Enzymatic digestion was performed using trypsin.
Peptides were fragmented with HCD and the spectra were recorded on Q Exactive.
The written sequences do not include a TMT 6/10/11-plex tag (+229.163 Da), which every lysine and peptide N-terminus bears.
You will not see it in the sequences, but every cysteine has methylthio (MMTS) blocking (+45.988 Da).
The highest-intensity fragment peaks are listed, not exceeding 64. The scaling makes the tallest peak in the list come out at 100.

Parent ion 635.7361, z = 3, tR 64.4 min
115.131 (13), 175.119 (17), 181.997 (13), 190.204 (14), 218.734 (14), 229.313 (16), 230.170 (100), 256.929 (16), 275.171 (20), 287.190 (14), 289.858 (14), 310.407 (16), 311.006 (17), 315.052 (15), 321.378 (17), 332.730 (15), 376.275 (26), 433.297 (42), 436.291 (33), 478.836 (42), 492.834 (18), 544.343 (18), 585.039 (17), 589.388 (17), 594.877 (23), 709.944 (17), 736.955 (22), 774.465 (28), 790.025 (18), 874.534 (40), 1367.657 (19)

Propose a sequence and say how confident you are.
GGKIGLFGGAGVGK
ID confidence: firm

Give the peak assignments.
tag ion: 230.170
b1: 287.190
y1: 376.275
y2: 433.297
b5++: 436.291
b6++: 492.834
y4: 589.388
b8++: 594.877
b12++: 736.955
y7: 774.465